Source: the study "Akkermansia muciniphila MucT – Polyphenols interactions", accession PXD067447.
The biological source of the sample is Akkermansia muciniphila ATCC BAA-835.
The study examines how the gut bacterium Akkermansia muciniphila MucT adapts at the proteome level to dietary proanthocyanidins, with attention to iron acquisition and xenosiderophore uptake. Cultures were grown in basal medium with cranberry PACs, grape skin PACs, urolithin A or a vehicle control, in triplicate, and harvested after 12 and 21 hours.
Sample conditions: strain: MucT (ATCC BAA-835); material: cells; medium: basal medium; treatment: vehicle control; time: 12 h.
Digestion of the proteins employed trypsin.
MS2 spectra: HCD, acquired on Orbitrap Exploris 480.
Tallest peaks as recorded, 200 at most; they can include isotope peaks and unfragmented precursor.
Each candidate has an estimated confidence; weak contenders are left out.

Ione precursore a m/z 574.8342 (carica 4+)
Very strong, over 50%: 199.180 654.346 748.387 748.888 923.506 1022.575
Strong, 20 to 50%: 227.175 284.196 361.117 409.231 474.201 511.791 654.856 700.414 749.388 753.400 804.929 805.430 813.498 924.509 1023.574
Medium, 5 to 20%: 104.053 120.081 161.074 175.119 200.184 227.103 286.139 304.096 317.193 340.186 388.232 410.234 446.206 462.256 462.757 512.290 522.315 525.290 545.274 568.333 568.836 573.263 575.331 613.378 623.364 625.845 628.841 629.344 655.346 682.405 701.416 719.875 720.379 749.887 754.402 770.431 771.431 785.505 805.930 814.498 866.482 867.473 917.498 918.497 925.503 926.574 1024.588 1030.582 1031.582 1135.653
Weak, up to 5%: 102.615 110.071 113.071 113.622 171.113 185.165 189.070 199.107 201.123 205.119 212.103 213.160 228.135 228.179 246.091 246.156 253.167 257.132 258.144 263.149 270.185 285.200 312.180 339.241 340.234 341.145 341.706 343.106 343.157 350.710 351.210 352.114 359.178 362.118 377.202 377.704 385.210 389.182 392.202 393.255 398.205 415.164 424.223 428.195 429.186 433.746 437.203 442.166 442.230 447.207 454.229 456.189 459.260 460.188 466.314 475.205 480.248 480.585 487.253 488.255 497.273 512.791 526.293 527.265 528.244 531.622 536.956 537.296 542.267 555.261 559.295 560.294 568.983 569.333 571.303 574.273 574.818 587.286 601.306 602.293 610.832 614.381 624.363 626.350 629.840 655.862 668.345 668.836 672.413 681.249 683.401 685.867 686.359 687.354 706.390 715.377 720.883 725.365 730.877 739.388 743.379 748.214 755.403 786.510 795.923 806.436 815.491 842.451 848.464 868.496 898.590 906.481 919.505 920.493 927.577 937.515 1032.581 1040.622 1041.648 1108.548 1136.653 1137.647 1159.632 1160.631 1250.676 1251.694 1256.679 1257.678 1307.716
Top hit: LRPVFSIINPELFFTLPHR
Posterior probability: 90%
Modifications: none
Matched intensity: 23%
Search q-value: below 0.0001
Organism: Akkermansia muciniphila
Neutral mass: 2295.308 Da
Ion assignments:
110.071,imm. H
120.081,imm. F
175.119,y1
205.119,y3++
253.167,b2-NH3
312.180,y2
340.186,int PEL
341.145,int NPE
341.706,b6-H2O++
350.710,b6++
351.210,b6++ iso1
377.202,y6-NH3++
377.704,y6-NH3++ iso1
392.202,y3-NH3
409.231,y3
410.234,y3 iso1
454.229,int INPE
459.260,int FTLP
466.314,b4
487.253,int PELF
488.255,int PELF iso1
522.315,y4
613.378,b5
614.381,b5 iso1
623.364,y5
624.363,y5 iso1
628.841,y10++
629.344,y10++ iso1
629.840,y10++ iso2
682.405,b6-H2O
685.867,y11++
700.414,b6
701.416,b6 iso1
753.400,y6-NH3
754.402,y6-NH3 iso1
755.403,y6-NH3 iso2
770.431,y6
771.431,y6 iso1
785.505,a7
786.510,a7 iso1
813.498,b7
814.498,b7 iso1
898.590,a8
917.498,y7
918.497,y7 iso1
919.505,y7 iso2
926.574,b8
927.577,b8 iso1
1030.582,y8
1031.582,y8 iso1
1032.581,y8 iso2
1040.622,b9
1159.632,y9
1160.631,y9 iso1
1256.679,y10
1257.678,y10 iso1
Likely co-fragmented peptide: ILGMGDIVGLVEHAAAR (3+, m/z 574.65): b2 227.175, y2 246.156, b3 284.196, y3 317.193, y4 388.232, y5 525.290, b6 587.286, y8 866.482, y9 923.506, y10 1022.575, y11 1135.653